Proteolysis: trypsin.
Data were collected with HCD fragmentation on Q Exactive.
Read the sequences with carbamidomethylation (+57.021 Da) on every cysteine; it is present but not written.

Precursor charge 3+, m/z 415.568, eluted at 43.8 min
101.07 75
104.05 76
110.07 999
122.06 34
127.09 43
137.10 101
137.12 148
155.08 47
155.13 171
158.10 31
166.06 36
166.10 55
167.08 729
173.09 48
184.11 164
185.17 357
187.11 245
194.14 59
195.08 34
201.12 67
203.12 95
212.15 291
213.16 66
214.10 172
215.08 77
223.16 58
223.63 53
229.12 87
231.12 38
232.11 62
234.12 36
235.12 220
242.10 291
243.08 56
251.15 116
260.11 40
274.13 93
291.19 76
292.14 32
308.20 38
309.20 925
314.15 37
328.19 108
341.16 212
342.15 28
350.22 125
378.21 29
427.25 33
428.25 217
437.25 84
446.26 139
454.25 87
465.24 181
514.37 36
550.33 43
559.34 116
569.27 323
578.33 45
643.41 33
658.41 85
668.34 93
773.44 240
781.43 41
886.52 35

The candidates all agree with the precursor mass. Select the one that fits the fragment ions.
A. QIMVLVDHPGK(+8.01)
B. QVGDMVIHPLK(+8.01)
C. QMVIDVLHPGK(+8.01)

C, i.e. QMVIDVLHPGK(+8.01). The number of matched b and y ions is 6 for A, 1 for B and 10 for C.

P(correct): 0.99
Identified fragments: a1 101.07, immonium M 104.05, immonium H 110.07, internal PG-CO 127.09, y1-H2O 137.12, internal PG 155.08, y1 155.13, internal VI-CO 185.17, y2-H2O 194.14, internal ID-CO 201.12, internal MV-CO 203.12, y2 212.15, internal VI 213.16, internal LH-CO 223.16, y4++ 223.63, internal ID 229.12, internal MV 231.12, a2 232.11, internal HP 235.12, b2-H2O 242.10, b2-NH3 243.08, internal LH 251.15, b2 260.11, y3-H2O 291.19, internal HPG 292.14, y3 309.20, internal VID 328.19, b3-H2O 341.16, b3-NH3 342.15, internal VLH 350.22, y7-H2O++ 378.21, y4-H2O 428.25, y4 446.26, b4-H2O 454.25, internal DVLH 465.24, y5 559.34, b5-H2O 569.27, y6 658.41, b6-H2O 668.34, y7 773.44, b7-H2O 781.43, y8 886.52